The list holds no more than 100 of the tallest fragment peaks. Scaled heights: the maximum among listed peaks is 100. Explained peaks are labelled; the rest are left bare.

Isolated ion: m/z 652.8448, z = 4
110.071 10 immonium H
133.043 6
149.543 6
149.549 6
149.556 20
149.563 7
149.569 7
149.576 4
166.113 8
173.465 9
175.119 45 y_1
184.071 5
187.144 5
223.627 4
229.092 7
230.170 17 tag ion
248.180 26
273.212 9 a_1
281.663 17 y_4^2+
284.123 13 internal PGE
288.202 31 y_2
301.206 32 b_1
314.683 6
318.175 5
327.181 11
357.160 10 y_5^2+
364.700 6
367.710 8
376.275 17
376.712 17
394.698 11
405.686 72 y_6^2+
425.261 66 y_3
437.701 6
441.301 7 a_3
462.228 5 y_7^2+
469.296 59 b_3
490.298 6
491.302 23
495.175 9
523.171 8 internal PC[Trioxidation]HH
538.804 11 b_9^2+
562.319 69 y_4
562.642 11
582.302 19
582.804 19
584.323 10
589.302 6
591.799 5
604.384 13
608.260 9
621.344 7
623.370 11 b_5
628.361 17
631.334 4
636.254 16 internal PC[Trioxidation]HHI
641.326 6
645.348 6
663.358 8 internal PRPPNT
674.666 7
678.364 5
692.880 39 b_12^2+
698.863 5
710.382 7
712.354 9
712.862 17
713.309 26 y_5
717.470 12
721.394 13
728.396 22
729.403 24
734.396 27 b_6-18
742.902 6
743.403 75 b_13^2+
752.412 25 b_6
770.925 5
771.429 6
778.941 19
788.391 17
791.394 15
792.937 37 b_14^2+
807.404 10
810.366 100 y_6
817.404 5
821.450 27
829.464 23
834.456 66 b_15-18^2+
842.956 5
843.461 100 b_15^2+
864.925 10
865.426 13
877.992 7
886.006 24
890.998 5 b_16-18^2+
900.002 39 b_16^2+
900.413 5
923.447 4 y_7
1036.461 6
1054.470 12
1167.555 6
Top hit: [TMT6plex]-APAPGEAPRPPNTVTIPC[Trioxidation]HHIR
Confidence: 90%
PTMs: a TMT 6/10/11-plex tag on the N-terminus and trioxidation on C18 | Monoisotopic mass: 2607.3543 Da | Error: -1.6 ppm | Species: Chaetomium thermophilum | Measured neutral mass: 2607.350 Da | Stretches of unproven order: P2-A3, P4-G5, A7-R9, P10-N12

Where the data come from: This sample is of Thermochaetoides thermophila origin. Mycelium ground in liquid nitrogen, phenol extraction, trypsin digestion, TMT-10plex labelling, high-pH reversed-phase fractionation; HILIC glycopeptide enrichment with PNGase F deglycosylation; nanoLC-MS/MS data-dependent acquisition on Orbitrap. Sample details: strain: CGMCC 3.17990; material: mycelium; medium: CCM medium; time: 3 days growth; temperature: 30, 50 and 55 °C mixed in one TMT set; fraction: 6. Enzyme: trypsin. Instrument: Q Exactive Plus; fragmentation: HCD.